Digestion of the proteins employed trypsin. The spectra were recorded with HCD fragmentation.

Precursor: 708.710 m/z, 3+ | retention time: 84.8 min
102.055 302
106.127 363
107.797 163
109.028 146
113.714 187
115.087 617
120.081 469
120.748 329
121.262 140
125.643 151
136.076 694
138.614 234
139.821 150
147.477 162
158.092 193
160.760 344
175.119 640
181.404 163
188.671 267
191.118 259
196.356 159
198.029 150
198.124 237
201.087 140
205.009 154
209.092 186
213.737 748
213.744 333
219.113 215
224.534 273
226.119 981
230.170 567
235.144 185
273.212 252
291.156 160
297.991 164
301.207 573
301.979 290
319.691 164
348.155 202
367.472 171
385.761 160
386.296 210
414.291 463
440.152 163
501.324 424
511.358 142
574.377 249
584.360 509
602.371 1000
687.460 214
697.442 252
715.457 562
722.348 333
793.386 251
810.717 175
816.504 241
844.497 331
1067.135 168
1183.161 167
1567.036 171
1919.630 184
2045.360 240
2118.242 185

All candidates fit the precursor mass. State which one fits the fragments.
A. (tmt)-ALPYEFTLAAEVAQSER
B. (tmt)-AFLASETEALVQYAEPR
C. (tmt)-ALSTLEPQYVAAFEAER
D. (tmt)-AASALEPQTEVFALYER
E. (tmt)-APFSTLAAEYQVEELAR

C, sequence (tmt)-ALSTLEPQYVAAFEAER.

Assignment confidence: high, 99%
Peak identities: 175.12: y1, 722.35: y6, 793.39: y7, 301.21: b1, 414.29: b2, 501.32: b3, 602.37: b4, 715.46: b5, 844.50: b6, 158.09: y1-NH3, 584.36: b4-H2O, 697.44: b5-H2O, 273.21: a1, 386.30: a2, 574.38: a4, 687.46: a5, 816.50: a6, 348.16: int(AFE), 102.06: imm(E), 120.08: imm(F), 136.08: imm(Y), 230.17: cleaved tag